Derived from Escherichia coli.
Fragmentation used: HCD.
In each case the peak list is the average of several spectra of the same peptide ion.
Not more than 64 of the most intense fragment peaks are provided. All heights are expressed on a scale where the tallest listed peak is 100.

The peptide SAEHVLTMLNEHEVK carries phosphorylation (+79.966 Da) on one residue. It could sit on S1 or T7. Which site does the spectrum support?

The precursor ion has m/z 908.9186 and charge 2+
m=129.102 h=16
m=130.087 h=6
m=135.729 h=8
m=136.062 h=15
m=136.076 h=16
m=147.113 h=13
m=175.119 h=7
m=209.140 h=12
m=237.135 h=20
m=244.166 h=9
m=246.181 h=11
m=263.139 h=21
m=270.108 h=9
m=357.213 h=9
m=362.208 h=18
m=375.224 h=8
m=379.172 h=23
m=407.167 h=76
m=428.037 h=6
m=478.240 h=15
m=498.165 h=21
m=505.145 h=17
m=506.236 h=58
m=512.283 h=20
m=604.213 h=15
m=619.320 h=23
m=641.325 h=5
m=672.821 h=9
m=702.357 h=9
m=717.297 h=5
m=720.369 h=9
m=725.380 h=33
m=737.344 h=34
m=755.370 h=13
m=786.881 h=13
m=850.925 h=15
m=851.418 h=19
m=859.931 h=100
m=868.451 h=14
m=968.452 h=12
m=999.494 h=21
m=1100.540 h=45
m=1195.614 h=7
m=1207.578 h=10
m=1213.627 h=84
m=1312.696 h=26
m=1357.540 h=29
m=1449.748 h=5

It is on S1, making the peptide S[+79.9663]AEHVLTMLNEHEVK. The ion evidence from y(12)++ at 725.380, y(9) at 1100.540 and y(10) at 1213.627 matches a modified S1 and not a modification on T7.

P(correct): 0.99
Peak identities: 129.10 = y(1)-H2O, 130.09 = y(1)-NH3, 147.11 = y(1), 209.14 = int HV-CO, 237.14 = int HV, 246.18 = y(2), 270.11 = b(3)-H3PO4, 357.21 = y(3)-H2O, 375.22 = y(3), 407.17 = b(4)-H3PO4, 505.15 = b(4), 506.24 = b(5)-H3PO4, 512.28 = y(4), 604.21 = b(5), 619.32 = b(6)-H3PO4, 641.33 = y(5), 672.82 = b(12)-H3PO4++, 717.30 = b(6), 720.37 = b(7)-H3PO4, 725.38 = y(12)++, 755.37 = y(6), 786.88 = b(14)-H3PO4++, 859.93 = prec-H3PO4++, 868.45 = y(7), 999.49 = y(8), 1100.54 = y(9), 1195.61 = y(10)-H2O, 1207.58 = b(11)-H3PO4, 1213.63 = y(10), 1312.70 = y(11), 1449.75 = y(12)